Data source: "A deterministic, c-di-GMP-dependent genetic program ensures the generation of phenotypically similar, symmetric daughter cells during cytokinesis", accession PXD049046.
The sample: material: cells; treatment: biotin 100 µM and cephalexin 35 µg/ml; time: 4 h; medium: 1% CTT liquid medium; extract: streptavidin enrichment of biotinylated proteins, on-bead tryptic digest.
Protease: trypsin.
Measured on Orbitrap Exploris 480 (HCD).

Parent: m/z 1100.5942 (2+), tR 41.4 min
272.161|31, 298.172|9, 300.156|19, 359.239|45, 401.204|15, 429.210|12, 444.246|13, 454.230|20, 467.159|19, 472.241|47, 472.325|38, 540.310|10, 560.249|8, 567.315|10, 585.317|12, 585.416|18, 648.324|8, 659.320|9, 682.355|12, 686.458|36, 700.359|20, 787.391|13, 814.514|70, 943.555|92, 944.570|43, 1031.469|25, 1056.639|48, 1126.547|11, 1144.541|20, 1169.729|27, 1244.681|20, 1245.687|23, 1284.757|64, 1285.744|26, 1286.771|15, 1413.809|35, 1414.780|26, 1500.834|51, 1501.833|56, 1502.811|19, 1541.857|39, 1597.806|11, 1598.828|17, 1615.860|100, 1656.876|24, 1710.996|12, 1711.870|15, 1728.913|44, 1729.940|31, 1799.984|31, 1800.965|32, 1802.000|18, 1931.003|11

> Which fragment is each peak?
359.24	y3 +IAR
472.33	y4 +L
585.42	y5 +L
686.46	y6 +T
814.51	y8 +GA
943.56	y9 +E
1056.64	y10 +L
1169.73	y11 +L
1284.76	y12 +D
1413.81	y13 +E
1500.83	y14 +S
1615.86	y15 +D
1728.91	y16 +L
1799.98	y17 +A
272.16	b3 +TAV
401.20	b4 +E
472.24	b5 +A
585.32	b6 +L
700.36	b7 +D
787.39	b8 +S
1031.47	b10 +ED
1144.54	b11 +L
1598.83	y15-NH3
454.23	b5-H2O
567.32	b6-H2O
1126.55	b11-H2O
444.25	a5
300.16	AVE internal
1501.83	y14 13C

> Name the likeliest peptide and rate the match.
TAVEALDSEDLLEGATLLIAR 0.99

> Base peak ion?
You are looking at y15 at m/z 1615.860, which corresponds to the last 15 residues (DSEDLLEGATLLIAR), charge 1+.